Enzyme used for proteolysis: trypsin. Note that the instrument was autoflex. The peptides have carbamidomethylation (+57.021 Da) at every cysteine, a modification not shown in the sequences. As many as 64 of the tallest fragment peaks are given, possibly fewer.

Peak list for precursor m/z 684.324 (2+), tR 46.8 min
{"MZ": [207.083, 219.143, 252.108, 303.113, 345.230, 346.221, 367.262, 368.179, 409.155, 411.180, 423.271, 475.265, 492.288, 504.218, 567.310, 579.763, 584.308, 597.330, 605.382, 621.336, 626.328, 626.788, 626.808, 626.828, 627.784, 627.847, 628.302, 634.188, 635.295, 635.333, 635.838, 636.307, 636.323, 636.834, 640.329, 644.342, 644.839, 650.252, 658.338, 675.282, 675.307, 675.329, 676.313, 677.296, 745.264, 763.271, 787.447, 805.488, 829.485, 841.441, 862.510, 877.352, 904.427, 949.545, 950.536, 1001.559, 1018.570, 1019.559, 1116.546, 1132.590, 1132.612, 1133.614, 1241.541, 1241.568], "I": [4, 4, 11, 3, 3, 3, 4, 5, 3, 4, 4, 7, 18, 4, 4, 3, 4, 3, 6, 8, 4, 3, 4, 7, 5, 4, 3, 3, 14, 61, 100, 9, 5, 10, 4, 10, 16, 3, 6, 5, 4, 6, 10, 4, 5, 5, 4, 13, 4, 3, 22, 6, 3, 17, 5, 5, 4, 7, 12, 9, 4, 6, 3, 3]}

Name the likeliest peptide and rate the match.
* HNS[Phospho]SGSILFLGR 90%
* HNSS[Phospho]GSILFLGR 5%

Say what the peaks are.
p-H3PO4 2+: 635.33
y8: 862.51
y4: 492.29
y9: 949.55
y7: 805.49
y10: 1116.55
b2: 252.11
y4-NH3: 475.27
p-H2O 2+: 675.33
y5: 605.38
b7: 763.27
b7-H2O: 745.26
y10-H3PO4: 1018.57
y11-H3PO4: 1132.61
y3: 345.23